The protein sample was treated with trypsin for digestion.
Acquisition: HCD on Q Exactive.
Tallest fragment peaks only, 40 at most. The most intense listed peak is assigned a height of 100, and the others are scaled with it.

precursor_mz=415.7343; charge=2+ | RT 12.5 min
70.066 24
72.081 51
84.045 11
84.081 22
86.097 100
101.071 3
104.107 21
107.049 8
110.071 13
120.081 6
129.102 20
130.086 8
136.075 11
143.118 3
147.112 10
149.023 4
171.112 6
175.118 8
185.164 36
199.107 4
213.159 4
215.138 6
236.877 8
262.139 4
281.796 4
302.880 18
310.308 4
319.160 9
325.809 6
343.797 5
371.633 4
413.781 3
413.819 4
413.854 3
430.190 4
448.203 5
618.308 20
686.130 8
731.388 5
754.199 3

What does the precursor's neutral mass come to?
The expression (m/z − 1.00728) × 2 evaluates to 829.454 Da.

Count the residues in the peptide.
8 residues.

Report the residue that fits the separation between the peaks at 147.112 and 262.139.
The residue mass of aspartate (D) is 115.027, which matches the gap of 115.027.

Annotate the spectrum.
86.10: immonium L/I | 72.08: immonium V | 185.16: a2 | 84.08: immonium K-NH3 | 618.31: y6 | 129.10: y1-H2O | 84.05: immonium E-H2O | 147.11: y1 | 319.16: y3 | 130.09: y1-NH3 | 171.11: internal IG | 731.39: y7 | 448.20: y4 | 213.16: b2 | 262.14: y2 | 430.19: y4-H2O | 143.12: internal IG-CO

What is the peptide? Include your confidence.
VIGLEGDK (confident)

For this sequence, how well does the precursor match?
The calculated m/z comes out at 415.7345, for an error of -0.6 ppm.

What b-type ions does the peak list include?
b2.

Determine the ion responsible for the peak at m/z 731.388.
Peak at m/z 731.388, assigned y7: the last 7 residues (IGLEGDK), charge 1+.

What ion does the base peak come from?
You are looking at immonium L/I at m/z 86.097, which corresponds to the immonium ion of leucine or isoleucine.